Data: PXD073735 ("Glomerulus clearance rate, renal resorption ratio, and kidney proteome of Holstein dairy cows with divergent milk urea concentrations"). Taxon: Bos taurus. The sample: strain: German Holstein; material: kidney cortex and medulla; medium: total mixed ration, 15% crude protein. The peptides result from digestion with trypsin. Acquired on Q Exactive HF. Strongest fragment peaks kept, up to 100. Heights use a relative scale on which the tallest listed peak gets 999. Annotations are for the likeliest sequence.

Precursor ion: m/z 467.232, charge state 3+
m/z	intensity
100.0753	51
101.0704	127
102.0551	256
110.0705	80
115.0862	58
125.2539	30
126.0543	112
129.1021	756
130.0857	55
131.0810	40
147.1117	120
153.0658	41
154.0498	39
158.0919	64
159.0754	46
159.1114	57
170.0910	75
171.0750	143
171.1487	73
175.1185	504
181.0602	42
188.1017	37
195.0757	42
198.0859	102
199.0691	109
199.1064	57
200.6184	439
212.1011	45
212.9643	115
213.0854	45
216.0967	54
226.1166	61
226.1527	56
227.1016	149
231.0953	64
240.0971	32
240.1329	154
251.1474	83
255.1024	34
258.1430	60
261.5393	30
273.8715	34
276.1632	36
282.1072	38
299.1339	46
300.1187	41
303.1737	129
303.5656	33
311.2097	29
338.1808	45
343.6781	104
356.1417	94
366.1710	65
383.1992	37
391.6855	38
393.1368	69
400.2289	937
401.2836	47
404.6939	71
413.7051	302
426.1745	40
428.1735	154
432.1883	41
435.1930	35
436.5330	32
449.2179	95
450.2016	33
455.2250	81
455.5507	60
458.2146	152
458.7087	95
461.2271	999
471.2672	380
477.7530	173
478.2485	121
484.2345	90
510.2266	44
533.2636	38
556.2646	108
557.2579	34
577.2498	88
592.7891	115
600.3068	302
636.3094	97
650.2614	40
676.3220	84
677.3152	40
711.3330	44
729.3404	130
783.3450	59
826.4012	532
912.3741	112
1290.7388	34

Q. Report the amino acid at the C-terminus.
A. R, that is, arginine.

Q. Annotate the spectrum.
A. 175.1185 [y1 +R], 303.1737 [y2 +Q], 400.2289 [y3 +P], 200.6184 [y3 2+], 471.2672 [y4 +A], 600.3068 [y5 +E], 729.3404 [y6 +E], 826.4012 [y7 +P], 413.7051 [y7 2+], 477.7530 [y8 2+ +K], 592.7891 [y10 2+ +TE], 636.3094 [y11 2+ +S], 216.0967 [b2 +QS], 158.0919 [y1-NH3], 383.1992 [y3-NH3], 711.3330 [y6-H2O], 404.6939 [y7-H2O 2+], 533.2636 [y9-H2O 2+], 198.0859 [b2-H2O], 199.0691 [b2-NH3], 299.1339 [b3-H2O], 300.1187 [b3-NH3], 428.1735 [b4-H2O], 556.2646 [b5-H2O], 557.2579 [b5-NH3], 783.3450 [b7-NH3], 391.6855 [b7-H2O 2+], 101.0704 [a1], 188.1017 [a2], 461.2271 [parent-H2O 3+], 199.1064 [internal PE-CO], 213.0854 [internal TE-H2O], 226.1166 [internal PQ], 226.1527 [internal KP], 227.1016 [internal PE], 231.0953 [internal TE], 240.1329 [internal EK-H2O], 258.1430 [internal EK], 356.1417 [internal PEE], 484.2345 [internal EKPE], 102.0551 [E immonium]

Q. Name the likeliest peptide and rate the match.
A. QSTEKPEEAPQR
Estimated confidence: very high

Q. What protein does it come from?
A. A-kinase anchoring protein 12 (AKAP12, A0A3Q1MSB2), residues 223 to 234.

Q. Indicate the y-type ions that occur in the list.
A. y1, y2, y3, y4, y5, y6, y7, y8, y10 and y11.